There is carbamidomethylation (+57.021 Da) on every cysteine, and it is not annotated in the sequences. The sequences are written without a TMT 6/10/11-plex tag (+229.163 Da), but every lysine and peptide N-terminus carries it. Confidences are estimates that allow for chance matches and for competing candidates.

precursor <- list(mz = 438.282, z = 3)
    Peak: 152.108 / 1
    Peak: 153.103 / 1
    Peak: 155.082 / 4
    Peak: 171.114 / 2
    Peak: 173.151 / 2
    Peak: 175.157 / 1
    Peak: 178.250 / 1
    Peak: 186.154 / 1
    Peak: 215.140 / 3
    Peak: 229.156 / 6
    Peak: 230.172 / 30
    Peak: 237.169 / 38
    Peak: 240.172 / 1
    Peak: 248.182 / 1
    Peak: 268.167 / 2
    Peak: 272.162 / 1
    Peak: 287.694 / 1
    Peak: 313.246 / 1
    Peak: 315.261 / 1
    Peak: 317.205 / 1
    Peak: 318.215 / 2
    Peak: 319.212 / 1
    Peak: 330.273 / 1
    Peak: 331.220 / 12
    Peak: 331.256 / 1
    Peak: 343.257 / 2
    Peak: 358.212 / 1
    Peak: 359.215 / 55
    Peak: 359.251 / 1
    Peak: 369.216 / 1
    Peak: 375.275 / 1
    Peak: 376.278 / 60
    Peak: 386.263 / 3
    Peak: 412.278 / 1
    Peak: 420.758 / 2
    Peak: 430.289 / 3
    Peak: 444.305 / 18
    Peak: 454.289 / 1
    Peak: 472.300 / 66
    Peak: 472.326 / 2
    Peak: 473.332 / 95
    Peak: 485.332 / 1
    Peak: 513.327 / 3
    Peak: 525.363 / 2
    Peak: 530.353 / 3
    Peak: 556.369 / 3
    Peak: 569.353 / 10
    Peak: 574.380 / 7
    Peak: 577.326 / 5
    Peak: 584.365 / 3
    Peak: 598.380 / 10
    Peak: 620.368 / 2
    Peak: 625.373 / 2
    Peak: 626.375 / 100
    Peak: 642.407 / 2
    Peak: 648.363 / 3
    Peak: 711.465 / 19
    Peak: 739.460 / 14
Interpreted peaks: 376.278 [y1], 473.332 [y2], 237.169 [y2 2+], 574.380 [y3], 287.694 [y3 2+], 359.215 [b1], 472.300 [b2], 569.353 [b3], 626.375 [b4], 739.460 [b5], 359.251 [y1-NH3], 556.369 [y3-H2O], 454.289 [b2-H2O], 331.220 [a1], 444.305 [a2], 598.380 [a4], 711.465 [a5], 155.082 [int(PG)], 171.114 [int(GI)], 215.140 [int(IT)], 268.167 [int(IPG)], 272.162 [int(GIT)], 369.216 [int(PGIT)], 230.172 [intact tag]
Suggested sequence: EIPGITPK [firm, 99%]
Elemental formula: C55[13C]8H107N11[15N]2O16
Monoisotopic mass: 1311.8168 Da
Intensity explained: 90%
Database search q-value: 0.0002
From protein: 4Fe-4S ferredoxin iron-sulfur binding domain protein (Dhaf_3470, B8FQ27)
Taxon: Desulfitobacterium hafniense
Neutral mass: 1311.824 Da
Order taken from the database: none

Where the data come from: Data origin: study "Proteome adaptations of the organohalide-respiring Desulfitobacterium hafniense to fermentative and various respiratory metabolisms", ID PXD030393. Sample from Desulfitobacterium hafniense DCB-2. Experimental condition: strain: DCB-2; material: cells; extract: OFF-Gel peptide fraction; fraction: 07. Cleavage enzyme: trypsin. Tandem mass spectra were obtained on Orbitrap Fusion Lumos by means of HCD fragmentation.